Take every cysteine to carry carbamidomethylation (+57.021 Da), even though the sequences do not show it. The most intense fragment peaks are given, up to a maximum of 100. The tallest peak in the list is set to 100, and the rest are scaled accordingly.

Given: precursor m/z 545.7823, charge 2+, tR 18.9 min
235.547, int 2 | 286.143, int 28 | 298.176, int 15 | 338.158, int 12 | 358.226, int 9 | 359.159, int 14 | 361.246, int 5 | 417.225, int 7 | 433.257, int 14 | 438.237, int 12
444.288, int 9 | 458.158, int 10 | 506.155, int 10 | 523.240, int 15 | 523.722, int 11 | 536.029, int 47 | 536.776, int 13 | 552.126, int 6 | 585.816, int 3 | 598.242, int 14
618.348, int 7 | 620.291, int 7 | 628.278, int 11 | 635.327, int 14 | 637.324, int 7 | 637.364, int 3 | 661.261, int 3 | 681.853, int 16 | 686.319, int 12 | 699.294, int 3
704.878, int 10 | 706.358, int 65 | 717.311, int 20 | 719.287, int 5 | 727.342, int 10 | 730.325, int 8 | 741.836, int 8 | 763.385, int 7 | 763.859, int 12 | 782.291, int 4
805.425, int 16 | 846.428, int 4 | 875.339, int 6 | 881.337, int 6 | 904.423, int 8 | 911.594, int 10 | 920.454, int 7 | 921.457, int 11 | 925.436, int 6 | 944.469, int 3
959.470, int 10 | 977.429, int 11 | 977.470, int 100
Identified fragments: 361.25 (y(3)), 635.33 (y(5)), 706.36 (y(6)), 805.43 (y(7)), 920.45 (y(8)), 977.47 (y(9)), 286.14 (b(3)), 730.33 (b(7)), 944.47 (b(9)), 959.47 (y(9)-H2O), 438.24 (b(5)-H2O), 536.78 (precursor-H2O^2)
Sequences that fit: {"IGDVANCTLK": "very strong, 99%"}
Matched intensity: 41%
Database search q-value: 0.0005
Protein's organism: Chlamydomonas reinhardtii
Stretches of unproven order: N6-C7, T8-L9

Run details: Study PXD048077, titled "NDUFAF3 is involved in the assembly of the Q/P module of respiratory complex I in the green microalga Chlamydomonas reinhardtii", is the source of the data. Organism of origin: Chlamydomonas reinhardtii. Conditions of this sample: material: purified mitochondria; extract: immunoprecipitation eluate. Digestion enzyme: trypsin. Data acquired on Q Exactive.